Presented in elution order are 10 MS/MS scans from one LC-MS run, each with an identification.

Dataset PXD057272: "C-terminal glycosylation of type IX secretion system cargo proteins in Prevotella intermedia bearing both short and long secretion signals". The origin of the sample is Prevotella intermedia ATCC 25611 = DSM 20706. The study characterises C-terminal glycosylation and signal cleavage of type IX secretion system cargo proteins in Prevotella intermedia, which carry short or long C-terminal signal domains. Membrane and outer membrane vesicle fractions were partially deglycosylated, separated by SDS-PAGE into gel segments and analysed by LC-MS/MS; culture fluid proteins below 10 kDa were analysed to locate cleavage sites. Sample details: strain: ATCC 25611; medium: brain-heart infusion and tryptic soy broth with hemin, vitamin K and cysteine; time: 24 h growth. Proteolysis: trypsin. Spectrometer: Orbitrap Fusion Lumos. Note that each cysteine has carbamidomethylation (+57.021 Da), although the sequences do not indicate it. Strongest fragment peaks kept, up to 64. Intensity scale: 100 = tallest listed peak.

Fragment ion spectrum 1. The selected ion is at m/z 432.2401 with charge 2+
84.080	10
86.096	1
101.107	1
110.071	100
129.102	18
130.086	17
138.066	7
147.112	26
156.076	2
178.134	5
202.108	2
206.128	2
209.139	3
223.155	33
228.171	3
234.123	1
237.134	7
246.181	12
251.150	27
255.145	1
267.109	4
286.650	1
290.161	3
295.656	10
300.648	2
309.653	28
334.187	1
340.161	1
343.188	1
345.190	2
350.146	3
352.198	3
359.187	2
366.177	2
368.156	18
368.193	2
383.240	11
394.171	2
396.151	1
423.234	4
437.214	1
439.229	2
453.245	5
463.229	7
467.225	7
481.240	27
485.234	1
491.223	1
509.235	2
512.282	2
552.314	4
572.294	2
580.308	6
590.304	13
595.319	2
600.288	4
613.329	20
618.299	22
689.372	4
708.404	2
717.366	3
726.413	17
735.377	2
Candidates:
1. HLTEHVK (99%)
Chemical formula: C38H62N12O11
Precursor mass error: -0.5 ppm
Organism: Prevotella intermedia
Annotated peaks:
K-NH3 immonium 84.08
L/I immonium 86.10
K immonium 101.11
H immonium 110.07
y1-H2O 129.10
y1-NH3 130.09
y1 147.11
internal HV-CO 209.14
a2 223.16
y2-H2O 228.17
internal HV 237.13
y2 246.18
b2 251.15
internal EH 267.11
b5-H2O++ 300.65
b5++ 309.65
b3-H2O 334.19
internal TEH-H2O 350.15
b3 352.20
b6++ 359.19
internal EHV 366.18
internal TEH 368.16
y3 383.24
p-H2O++ 423.23
a4 453.25
b4-H2O 463.23
internal TEHV 467.23
b4 481.24
y4 512.28
a5 590.30
y5-H2O 595.32
b5-H2O 600.29
y5 613.33
b5 618.30
a6 689.37
y6-H2O 708.40
b6 717.37
y6 726.41

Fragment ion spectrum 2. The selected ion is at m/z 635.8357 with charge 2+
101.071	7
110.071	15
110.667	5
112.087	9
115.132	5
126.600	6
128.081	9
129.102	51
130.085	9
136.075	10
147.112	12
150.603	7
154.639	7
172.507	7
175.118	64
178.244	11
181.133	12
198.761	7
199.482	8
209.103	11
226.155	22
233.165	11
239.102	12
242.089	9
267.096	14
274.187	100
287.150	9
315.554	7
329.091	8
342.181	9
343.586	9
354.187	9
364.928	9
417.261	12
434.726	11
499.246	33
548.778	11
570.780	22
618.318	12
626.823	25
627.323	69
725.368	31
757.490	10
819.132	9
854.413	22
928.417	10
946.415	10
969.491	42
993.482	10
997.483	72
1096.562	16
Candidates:
1. IFREHANEVR (98%)
Chemical formula: C55H87N19O16
Precursor mass error: -0.8 ppm
Annotated peaks:
H immonium 110.07
R-NH3 immonium 112.09
y1 175.12
internal HA 209.10
a2 233.17
y2 274.19
b5++ 342.18
y6-H2O++ 354.19
b3 417.26
b7++ 434.73
b8++ 499.25
b9++ 548.78
y9-NH3++ 570.78
p-H2O++ 626.82
p-NH3++ 627.32
y6 725.37
y7 854.41
a8 969.49
y8-NH3 993.48
b8 997.48
b9 1096.56

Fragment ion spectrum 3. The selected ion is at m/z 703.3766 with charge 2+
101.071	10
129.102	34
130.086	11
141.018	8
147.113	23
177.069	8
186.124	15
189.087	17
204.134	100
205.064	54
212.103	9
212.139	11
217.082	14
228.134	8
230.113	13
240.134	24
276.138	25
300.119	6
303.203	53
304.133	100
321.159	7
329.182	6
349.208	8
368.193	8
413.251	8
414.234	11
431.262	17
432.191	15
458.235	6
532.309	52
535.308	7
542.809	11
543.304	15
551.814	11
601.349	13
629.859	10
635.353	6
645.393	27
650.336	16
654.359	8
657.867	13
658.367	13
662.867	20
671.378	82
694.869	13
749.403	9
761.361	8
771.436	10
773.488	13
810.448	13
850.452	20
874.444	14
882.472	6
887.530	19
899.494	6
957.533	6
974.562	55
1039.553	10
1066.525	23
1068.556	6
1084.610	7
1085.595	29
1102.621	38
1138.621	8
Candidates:
1. M[Oxidation]GVQSNKITQVGK (99%)
Chemical formula: C58H104N18O20S
Precursor mass error: -0.6 ppm
Annotated peaks:
Q immonium 101.07
y1-H2O 129.10
y1-NH3 130.09
y1 147.11
a2 177.07
y2-H2O 186.12
y2 204.13
b2 205.06
internal TQ-H2O 212.10
internal VQ 228.13
internal TQ 230.11
b3-CH4SO 240.13
a3 276.14
y3 303.20
b3 304.13
internal TQV 329.18
b4-CH4SO 368.19
y4-H2O 413.25
y4-NH3 414.23
y4 431.26
b4 432.19
internal QSNK 458.24
y5 532.31
y10-H2O++ 542.81
y10-NH3++ 543.30
y10++ 551.81
y11++ 601.35
y12++ 629.86
y6 645.39
p-CH4SO++ 671.38
p-NH3++ 694.87
b7 761.36
y7 773.49
b8-CH4SO 810.45
b8 874.44
y8 887.53
y9-NH3 957.53
y9 974.56
b10-CH4SO 1039.55
y10-H2O 1084.61
y10-NH3 1085.60
y10 1102.62
b11-CH4SO 1138.62

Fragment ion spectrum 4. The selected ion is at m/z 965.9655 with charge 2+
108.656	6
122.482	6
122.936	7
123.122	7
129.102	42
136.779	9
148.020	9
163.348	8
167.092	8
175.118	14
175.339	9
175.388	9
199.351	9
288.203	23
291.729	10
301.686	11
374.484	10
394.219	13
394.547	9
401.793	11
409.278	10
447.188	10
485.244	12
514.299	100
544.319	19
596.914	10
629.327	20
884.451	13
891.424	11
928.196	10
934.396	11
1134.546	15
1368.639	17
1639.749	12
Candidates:
1. YKDGVAYDKFDDPELR (98%)
Chemical formula: C87H127N21O29
Precursor mass error: +2.9 ppm
Organism: Prevotella intermedia
Annotated peaks:
y1 175.12
y2 288.20
b4-NH3 447.19
y4 514.30
y5 629.33
y7 891.42
y9 1134.55
y11 1368.64
y14 1639.75

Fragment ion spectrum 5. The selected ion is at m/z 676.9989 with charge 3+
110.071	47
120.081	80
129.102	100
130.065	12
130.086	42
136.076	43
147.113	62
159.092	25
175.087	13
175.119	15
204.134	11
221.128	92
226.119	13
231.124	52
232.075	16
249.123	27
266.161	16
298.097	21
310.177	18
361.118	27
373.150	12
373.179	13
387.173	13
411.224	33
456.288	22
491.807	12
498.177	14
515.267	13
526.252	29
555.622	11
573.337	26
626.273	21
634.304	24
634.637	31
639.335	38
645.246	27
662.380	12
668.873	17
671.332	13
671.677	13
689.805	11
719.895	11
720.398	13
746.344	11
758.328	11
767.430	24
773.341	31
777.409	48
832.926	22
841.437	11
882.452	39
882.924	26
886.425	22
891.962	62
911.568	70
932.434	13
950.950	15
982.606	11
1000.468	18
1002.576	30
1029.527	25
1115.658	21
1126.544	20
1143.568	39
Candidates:
1. KHCAEFLNFDKLDTYK (99%)
Chemical formula: C92H137N23O27S
Precursor mass error: -1.3 ppm
Annotated peaks:
H immonium 110.07
F immonium 120.08
y1-H2O 129.10
y1-NH3 130.09
Y immonium 136.08
y1 147.11
internal CA 232.08
b2 266.16
internal HC 298.10
y2 310.18
internal CAE 361.12
b6++ 387.17
y3 411.22
internal HCAE 498.18
y8++ 515.27
y4 526.25
b5 626.27
y15+++ 634.30
y15+++ isotope 634.64
y5 639.34
p-NH3+++ 671.33
y6 767.43
b6 773.34
y7 882.45
b7 886.43
y15++ 950.95
b8 1000.47
y8 1029.53
y9-NH3 1126.54
y9 1143.57

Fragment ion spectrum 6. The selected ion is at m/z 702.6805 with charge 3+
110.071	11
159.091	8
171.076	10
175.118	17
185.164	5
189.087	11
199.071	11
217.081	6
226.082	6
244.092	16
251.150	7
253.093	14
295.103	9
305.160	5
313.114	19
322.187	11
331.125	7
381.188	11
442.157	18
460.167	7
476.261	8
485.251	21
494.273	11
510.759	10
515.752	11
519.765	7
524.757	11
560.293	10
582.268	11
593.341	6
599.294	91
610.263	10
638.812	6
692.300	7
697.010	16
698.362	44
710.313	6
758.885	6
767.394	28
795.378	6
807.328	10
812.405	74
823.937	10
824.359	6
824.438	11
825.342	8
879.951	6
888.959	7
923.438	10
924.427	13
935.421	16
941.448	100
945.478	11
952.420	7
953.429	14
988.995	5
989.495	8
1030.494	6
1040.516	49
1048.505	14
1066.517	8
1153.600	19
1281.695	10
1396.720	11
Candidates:
1. ESNELHDKLVENVNYFR (99%)
Chemical formula: C92H140N26O31
Precursor mass error: +0.9 ppm
Organism: Prevotella intermedia
Annotated peaks:
H immonium 110.07
y1 175.12
a2 189.09
b2-H2O 199.07
b2 217.08
internal NE-H2O 226.08
internal NE 244.09
internal LH 251.15
internal HD 253.09
y2-NH3 305.16
b3-H2O 313.11
y2 322.19
b3 331.13
internal HDK 381.19
b4-H2O 442.16
b4 460.17
y3 485.25
internal LHDK 494.27
b9-H2O++ 524.76
y4-NH3 582.27
y4 599.29
b11-H2O++ 638.81
b6-H2O 692.30
p-NH3+++ 697.01
y5 698.36
b6 710.31
y12-NH3++ 758.89
y12++ 767.39
y6-NH3 795.38
b7-H2O 807.33
y6 812.41
y13++ 823.94
y13++ isotope 824.44
b7 825.34
y14-NH3++ 879.95
y7-H2O 923.44
y7-NH3 924.43
b8-H2O 935.42
y7 941.45
y15++ 945.48
b8 953.43
y16++ 989.00
y16++ isotope 989.50
y8 1040.52
b9-H2O 1048.51
b9 1066.52
y9 1153.60
y10 1281.70
y11 1396.72

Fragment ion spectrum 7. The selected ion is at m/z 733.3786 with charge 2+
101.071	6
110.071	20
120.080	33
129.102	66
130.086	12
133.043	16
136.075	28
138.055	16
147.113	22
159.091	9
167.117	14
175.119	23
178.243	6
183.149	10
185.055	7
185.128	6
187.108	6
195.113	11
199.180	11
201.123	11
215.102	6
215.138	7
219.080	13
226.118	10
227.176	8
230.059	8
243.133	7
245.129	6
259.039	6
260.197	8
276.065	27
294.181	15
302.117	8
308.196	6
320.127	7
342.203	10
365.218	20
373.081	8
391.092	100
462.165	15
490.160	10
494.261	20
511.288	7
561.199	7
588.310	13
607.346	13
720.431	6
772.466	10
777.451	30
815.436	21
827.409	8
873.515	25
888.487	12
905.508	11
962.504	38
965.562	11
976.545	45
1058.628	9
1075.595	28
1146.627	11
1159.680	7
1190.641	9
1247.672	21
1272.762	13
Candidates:
1. AM[Oxidation]TALFNIINGER (99%)
Chemical formula: C63H104N18O20S
Precursor mass error: +2.1 ppm
Annotated peaks:
F immonium 120.08
y1 175.12
b2 219.08
b3-H2O 302.12
b3 320.13
y5 588.31
y7 815.44
y8 962.50
y9 1075.60
y10 1146.63
y11 1247.67
Probably co-isolated: CDDVAQGLIEAFK, 2+, precursor 733.35. Ions: y1 147.11, b2 276.07, y2 294.18, y3 365.22, b3 391.09, b4 490.16, y4 494.26, b5 561.20, y5 607.35, y6 720.43, y7 777.45, y8 905.51, y9 976.55, y11 1190.64

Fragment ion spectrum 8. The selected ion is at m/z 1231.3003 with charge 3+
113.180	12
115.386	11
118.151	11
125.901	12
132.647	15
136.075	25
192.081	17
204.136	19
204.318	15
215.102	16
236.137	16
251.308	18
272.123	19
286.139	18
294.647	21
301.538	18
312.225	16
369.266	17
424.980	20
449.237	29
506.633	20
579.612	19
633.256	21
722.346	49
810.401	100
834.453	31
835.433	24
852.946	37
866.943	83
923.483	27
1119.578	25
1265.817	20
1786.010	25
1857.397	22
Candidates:
1. VDALGQLHVHSSFNNIIVSLANNEGQVISWSSAGK (90%)
Chemical formula: C162H255N47O52
Precursor mass error: +1.0 ppm
Organism: Prevotella intermedia
Annotated peaks:
y2 204.14
b2 215.10
b3 286.14
y5 449.24
y7 722.35
b15++ 810.40
b8 834.45
y8 835.43
b16++ 866.94
b17++ 923.48
y11 1119.58

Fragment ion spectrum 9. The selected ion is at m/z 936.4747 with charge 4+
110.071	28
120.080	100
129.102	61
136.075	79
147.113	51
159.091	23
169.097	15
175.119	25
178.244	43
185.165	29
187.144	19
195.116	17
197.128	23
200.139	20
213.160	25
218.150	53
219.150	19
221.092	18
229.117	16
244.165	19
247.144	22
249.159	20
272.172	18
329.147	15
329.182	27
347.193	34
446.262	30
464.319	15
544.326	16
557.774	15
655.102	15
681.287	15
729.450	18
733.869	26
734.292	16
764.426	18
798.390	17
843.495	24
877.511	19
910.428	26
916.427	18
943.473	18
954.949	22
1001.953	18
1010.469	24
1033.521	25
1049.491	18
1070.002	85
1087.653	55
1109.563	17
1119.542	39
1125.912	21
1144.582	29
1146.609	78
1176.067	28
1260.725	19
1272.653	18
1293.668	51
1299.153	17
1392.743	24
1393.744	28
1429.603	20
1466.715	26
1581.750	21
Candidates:
1. AKELLEDYALFVLVTENKVDGHQGNESGDPVEVK (90%)
Chemical formula: C165H260N42O57
Precursor mass error: -1.1 ppm
Organism: Prevotella intermedia
Annotated peaks:
H immonium 110.07
F immonium 120.08
y1-H2O 129.10
Y immonium 136.08
y1 147.11
b2 200.14
b3 329.18
b20+++ 764.43
y18++ 954.95
y19-H2O++ 1010.47
b9 1033.52
y20++ 1070.00
y21++ 1119.54
b10 1146.61
y22++ 1176.07
b11 1293.67
y24++ 1299.15
b12 1392.74
b12 isotope 1393.74

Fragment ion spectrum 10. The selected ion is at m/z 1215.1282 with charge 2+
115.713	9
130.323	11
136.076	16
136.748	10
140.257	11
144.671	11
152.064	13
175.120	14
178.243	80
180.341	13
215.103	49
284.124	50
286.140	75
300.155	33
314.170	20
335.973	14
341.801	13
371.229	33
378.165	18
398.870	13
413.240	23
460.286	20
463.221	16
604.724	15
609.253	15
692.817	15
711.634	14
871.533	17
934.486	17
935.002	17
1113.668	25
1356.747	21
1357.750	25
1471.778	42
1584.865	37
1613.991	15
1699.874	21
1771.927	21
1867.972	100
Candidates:
1. VDALYPADIDNEELNALLTAIR (99%)
Chemical formula: C107H173N27O37
Precursor mass error: -2.8 ppm
Annotated peaks:
Y immonium 136.08
y1 175.12
b2 215.10
internal PAD 284.12
b3 286.14
internal DAL 300.16
y4 460.29
internal DALY 463.22
y8 871.53
y17++ 934.49
y10 1113.67
y12 1356.75
y12 isotope 1357.75
y13 1471.78
y14 1584.87
y15 1699.87
y17 1867.97